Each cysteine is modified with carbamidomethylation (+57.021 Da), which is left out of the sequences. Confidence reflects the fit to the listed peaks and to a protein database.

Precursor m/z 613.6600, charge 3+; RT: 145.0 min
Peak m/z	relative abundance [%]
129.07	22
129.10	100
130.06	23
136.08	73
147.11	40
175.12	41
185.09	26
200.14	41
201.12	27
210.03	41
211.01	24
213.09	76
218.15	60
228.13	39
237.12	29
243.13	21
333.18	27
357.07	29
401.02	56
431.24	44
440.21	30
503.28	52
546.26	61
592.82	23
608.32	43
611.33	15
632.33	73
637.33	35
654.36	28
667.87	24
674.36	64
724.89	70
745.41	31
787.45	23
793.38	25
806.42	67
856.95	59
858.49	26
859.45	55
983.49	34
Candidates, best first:
1. VQANLGAPDINIEGLDAK via the M+1 peak 90%
Formula: C79H132N22O28 | Theoretical neutral mass: 1836.9581 Da | Explained intensity: 39% | Bonds covered: 9 of 17 | Protein match: Neuroblast differentiation-associated protein AHNAK (AHNAK, Q09666) | Position in protein: 5164-5181 | Order not fixed by the main ion series: V1-Q2, A3-A7, P8-I10, G14-L15
Peak identities: y1 (147.11) | y2 (218.15) | y3 (333.18) | y5 (503.28) | y6 (632.33) | y7 (745.41) | y8 (859.45) | y11(2+) (592.82) | b2 (228.13) | b7 (654.36) | y1-H2O (129.10) | y2-NH3 (201.12) | b7-NH3 (637.33) | a2 (200.14) | int. PDIN (440.21)

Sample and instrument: Biological source: Homo sapiens. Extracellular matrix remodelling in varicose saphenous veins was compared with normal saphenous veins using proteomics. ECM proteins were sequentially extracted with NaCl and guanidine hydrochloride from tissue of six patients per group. Experimental condition: material: saphenous vein tissue; clinical group: varicose vein; extract: 4 M guanidine hydrochloride extract. enzyme=trypsin. Fragmentation by HCD.